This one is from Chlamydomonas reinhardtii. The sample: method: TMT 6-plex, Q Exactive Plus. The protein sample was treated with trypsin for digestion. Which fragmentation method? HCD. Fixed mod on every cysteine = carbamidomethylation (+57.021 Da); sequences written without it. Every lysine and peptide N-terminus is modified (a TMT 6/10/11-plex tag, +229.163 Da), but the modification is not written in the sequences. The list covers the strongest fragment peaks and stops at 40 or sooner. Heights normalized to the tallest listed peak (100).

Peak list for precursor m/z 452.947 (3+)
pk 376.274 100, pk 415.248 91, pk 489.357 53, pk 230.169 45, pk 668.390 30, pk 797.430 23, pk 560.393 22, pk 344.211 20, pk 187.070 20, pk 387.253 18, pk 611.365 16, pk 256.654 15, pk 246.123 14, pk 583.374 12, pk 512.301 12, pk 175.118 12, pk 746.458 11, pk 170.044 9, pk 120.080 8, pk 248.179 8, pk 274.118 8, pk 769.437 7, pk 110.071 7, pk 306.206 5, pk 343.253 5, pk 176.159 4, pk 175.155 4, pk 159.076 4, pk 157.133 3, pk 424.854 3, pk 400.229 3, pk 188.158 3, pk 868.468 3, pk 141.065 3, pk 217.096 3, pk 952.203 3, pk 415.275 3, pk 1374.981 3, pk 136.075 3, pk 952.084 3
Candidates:
1. NAPVGEALK | 99%
Formula: C55[13C]8H107N13[15N]2O17 | Share of listed intensity explained: 79% | Backbone bonds with an ion: 8 of 8 | Neutral mass: 1355.819 Da | Order not fixed by the main ion series: none
Peak assignments: 159.076 = int(GE-CO); 187.070 = int(GE); 230.169 = tag ion; 344.211 = b1; 376.274 = y1; 387.253 = a2; 415.248 = b2; 489.357 = y2; 512.301 = b3; 560.393 = y3; 583.374 = a4; 611.365 = b4; 668.390 = b5; 746.458 = y5; 769.437 = a6; 797.430 = b6; 868.468 = b7